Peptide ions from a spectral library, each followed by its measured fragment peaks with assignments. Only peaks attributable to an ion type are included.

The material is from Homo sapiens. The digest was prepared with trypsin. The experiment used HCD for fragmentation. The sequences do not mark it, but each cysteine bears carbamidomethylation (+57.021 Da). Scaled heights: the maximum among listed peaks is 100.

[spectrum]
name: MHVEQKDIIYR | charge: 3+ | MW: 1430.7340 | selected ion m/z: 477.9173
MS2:
110.071,22.02 = immonium H
136.076,12.50 = immonium Y
175.119,15.42 = y1
201.123,20.39 = internal VE-CO
209.140,10.55 = internal HV-CO
229.118,12.27 = internal VE
237.135,10.66 = internal HV
241.112,12.82 = a2
269.106,100.00 = b2
321.156,4.51 = y2-NH3
338.183,35.50 = y2
357.177,3.04 = internal VEQ
368.176,28.47 = b3
451.265,53.22 = y3
497.218,15.00 = b4
564.351,47.92 = y4
625.282,10.38 = b5
679.379,58.89 = y5
807.475,5.79 = y6
1064.567,3.95 = y8
Match confidence: secure

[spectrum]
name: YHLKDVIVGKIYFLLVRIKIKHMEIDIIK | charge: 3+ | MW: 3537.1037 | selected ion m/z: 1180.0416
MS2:
110.072,7.24 = immonium H
129.103,7.39 = y1-H2O
147.113,4.93 = y1
242.186,6.44 = y2-H2O
251.150,5.84 = internal HL
273.136,9.58 = a2
301.130,100.00 = b2
373.282,9.67 = y3
414.215,71.74 = b3
488.311,8.29 = y4
542.309,10.14 = b4
601.395,6.80 = y5
639.325,8.92 = b5-H2O
657.338,16.61 = b5
756.406,27.80 = b6
869.487,20.34 = b7
968.560,23.66 = b8
998.540,10.12 = y8
1080.002,10.94 = y27+++
1080.338,29.59 = y27+++ iso1
1125.686,13.09 = y28+++
1174.043,6.05 = precursor-H2O+++
1174.375,26.32 = precursor-NH3+++
1193.233,5.08 = y19++
1206.739,6.78 = b20++
1270.801,6.58 = b21++
1285.805,18.62 = y21++
1286.298,34.96 = y21++ iso1
1335.335,14.33 = y22++
1335.829,32.92 = y22++ iso1
1391.877,17.41 = y23++
1441.396,11.51 = y24++
1441.898,23.92 = y24++ iso1
1489.906,5.76 = y25-H2O++
1490.414,12.74 = y25-NH3++
1498.916,27.39 = y25++
1562.963,22.02 = y26++
1563.460,50.15 = y26++ iso1
1583.422,6.75 = b26++
1619.512,19.18 = y27++
1620.007,42.24 = y27++ iso1
Match confidence: secure

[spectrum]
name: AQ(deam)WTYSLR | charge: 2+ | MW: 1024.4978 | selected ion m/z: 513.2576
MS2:
136.076,5.85 = immonium Y
158.093,2.87 = y1-NH3
159.092,58.01 = immonium W
173.093,42.21 = a2
173.129,5.53 = internal SL-CO
175.120,14.71 = y1
183.077,6.21 = b2-H2O
201.088,23.18 = b2
201.124,5.10 = internal SL
260.140,4.54 = internal WT-CO
270.126,3.66 = internal WT-H2O
271.178,2.02 = y2-NH3
288.135,7.26 = internal WT
288.204,4.33 = y2
358.211,3.14 = y3-NH3
375.236,22.27 = y3
387.166,3.30 = b3
404.212,2.08 = y6-H2O++
404.705,19.42 = y6-NH3++
413.219,2.77 = y6++
488.216,1.97 = b4
521.276,2.67 = y4-NH3
538.300,51.12 = y4
621.338,2.89 = y5-H2O
639.348,77.15 = y5
807.416,9.53 = y6-H2O
825.428,100.00 = y6
936.459,4.55 = y7-H2O
954.464,1.81 = y7
Match confidence: secure